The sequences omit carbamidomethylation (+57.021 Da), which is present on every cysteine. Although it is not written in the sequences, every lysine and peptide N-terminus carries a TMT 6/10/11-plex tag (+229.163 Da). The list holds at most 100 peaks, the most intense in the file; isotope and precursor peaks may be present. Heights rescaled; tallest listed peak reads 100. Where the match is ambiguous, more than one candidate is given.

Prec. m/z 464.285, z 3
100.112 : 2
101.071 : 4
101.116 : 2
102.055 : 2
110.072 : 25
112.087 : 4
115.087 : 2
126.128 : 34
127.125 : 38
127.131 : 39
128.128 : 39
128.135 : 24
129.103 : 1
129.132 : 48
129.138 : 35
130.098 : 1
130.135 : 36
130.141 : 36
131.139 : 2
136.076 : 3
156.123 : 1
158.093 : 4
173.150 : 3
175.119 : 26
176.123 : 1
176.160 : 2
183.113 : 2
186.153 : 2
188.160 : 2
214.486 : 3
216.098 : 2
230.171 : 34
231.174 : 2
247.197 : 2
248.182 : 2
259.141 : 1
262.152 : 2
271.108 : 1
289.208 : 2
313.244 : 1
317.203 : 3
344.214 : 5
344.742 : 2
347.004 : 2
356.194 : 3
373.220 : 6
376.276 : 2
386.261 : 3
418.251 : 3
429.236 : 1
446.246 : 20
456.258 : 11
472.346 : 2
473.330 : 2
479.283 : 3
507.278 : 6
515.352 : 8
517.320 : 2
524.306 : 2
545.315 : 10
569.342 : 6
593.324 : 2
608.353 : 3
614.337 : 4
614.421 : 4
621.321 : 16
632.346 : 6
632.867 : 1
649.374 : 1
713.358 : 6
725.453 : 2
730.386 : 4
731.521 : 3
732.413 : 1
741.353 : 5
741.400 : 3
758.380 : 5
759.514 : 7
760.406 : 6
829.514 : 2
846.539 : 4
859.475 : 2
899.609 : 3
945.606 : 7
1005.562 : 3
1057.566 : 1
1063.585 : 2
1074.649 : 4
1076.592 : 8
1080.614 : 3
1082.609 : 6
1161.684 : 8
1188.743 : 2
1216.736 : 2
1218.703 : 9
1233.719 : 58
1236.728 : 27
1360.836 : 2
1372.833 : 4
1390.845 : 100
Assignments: {"175.12": "y1 +R", "846.54": "y5", "945.61": "y6 +V", "1074.65": "y7 +E", "317.20": "b1 +S", "446.25": "b2 +E", "545.32": "b3 +V", "632.35": "b4 +S", "760.41": "b5 +Q", "859.48": "b6 +V", "1216.74": "b7 +K", "158.09": "y1-NH3", "515.35": "y2-NH3", "614.42": "y3-NH3", "829.51": "y5-NH3", "614.34": "b4-H2O", "289.21": "a1", "418.25": "a2", "517.32": "a3", "732.41": "a5", "1188.74": "a7", "1390.85": "precursor", "101.07": "imm(Q)", "102.06": "imm(E)", "112.09": "imm(R-NH3)", "230.17": "whole tag", "126.13": "reporter ion", "127.13": "reporter ion", "127.13": "reporter ion", "128.13": "reporter ion", "128.14": "reporter ion", "129.13": "reporter ion", "129.14": "reporter ion", "130.14": "reporter ion", "130.14": "reporter ion", "131.14": "reporter ion", "176.12": "y1 13C", "231.17": "whole tag 13C"}
Sequences that fit:
#1 SEVSQVKR (high, 99%)
Modified residues: only the fixed ones; Calculated mass: 1389.8346 Da; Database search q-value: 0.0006; From protein: Ankycorbin (RAI14, Q9P0K7); Protein positions: 826-833; Taxon: Homo sapiens; Observed mass: 1389.833 Da

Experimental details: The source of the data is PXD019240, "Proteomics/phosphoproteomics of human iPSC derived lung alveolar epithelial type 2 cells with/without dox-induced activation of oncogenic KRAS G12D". Source organism: Homo sapiens. Conditions of this sample: strain: iPSC line with NKX2-1 GFP and SFTPC tdTomato reporters; material: iPSC-derived alveolar epithelial type 2 cells; genotype: doxycycline-inducible KRAS G12D in AAVS1; extract: whole proteome; tmt mix: doxycycline vs vehicle. The digestion used trypsin. Spectra were acquired on Q Exactive HF-X. Where isotope peaks gave a fragment's charge, it was converted to its singly charged m/z.